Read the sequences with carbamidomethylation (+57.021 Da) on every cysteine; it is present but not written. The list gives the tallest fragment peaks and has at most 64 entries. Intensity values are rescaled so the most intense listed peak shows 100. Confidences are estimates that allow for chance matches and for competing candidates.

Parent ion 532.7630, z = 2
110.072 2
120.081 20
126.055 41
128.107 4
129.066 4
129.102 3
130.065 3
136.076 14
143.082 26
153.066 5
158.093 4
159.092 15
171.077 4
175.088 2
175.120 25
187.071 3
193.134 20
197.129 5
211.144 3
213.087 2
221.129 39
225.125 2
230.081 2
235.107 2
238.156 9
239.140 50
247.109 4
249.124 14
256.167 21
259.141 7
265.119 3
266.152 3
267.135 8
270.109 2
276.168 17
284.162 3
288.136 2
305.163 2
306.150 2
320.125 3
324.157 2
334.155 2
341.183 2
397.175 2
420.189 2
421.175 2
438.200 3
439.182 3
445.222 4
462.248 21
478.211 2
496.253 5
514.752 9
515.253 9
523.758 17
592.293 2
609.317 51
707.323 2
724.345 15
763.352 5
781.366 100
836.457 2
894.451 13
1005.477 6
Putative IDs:
* [Acetyl]-QLGDFWTR (0.75)
Peak assignments: 120.081 F immonium; 143.082 a1; 158.093 y1-17; 159.092 W immonium; 171.077 b1; 175.120 y1; 256.167 a2; 259.141 y2-17; 266.152 b2-18; 267.135 b2-17; 276.168 y2; 284.162 b2; 288.136 int. WT; 305.163 y4^2; 320.125 int. GDF; 324.157 b3-17; 334.155 int. FW; 341.183 b3; 438.200 b4-18; 439.182 b4-17; 445.222 y3-17; 462.248 y3; 523.758 prec-18^2; 592.293 y4-17; 609.317 y4; 707.323 y5-17; 724.345 y5; 763.352 y6-18; 781.366 y6; 894.451 y7

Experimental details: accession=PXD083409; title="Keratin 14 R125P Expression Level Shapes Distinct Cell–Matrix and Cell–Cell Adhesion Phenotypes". The sample analysed here came from Homo sapiens. Cells grown 72 h, crosslinked with DTBP, lysed in RIPA, cell bodies washed off, adhesion complexes scraped, acetone-precipitated, in-gel trypsin digested; nanoLC-MS/MS (UltiMate 3000, Q Exactive HF, 60 min gradient), Mascot/Scaffold spectral counting. Sample conditions: material: integrin adhesion complexes from keratinocytes; time: 72 h culture; extract: DTBP-crosslinked integrin adhesion complex isolation, in-gel trypsin digestion. Proteins were digested with trypsin. The instrument in this experiment was Q Exactive HF.